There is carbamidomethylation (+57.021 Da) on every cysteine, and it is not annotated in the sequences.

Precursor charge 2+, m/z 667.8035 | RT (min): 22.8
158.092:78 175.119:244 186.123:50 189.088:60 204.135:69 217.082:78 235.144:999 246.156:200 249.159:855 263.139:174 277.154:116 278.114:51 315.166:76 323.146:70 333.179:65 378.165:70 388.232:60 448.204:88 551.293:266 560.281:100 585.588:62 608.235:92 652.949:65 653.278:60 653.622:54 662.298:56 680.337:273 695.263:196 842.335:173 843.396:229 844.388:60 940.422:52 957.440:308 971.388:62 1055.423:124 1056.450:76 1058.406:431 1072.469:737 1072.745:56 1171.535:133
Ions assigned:
y1: 175.119
y3: 388.232
y4: 551.293
y5: 680.337
y6: 843.396
y7: 957.440
y8: 1072.469
y9: 1171.535
b2: 263.139
b3: 378.165
y1-NH3: 158.092
y7-NH3: 940.422
a2: 235.144
int(NY): 278.114
Match: YVDNYEYNVR
Reliability: firm
Monoisotopic mass: 1333.5939 Da; Precursor mass error: -1.1 ppm; Matched intensity: 52%; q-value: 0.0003; Precursor neutral mass: 1333.592 Da; Order taken from the database: N8-V9
Probably mixed in: YISEFSCDEGK, 2+, precursor 667.78. Ions: y2 204.135, b2 277.154, y3 333.179, y4 448.204, y5 608.235, y6 695.263, y7 842.335, y9 1058.406

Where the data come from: Sample details: organism: Plasmodium falciparum. The peptides result from digestion with trypsin. Fragment ions were generated by HCD.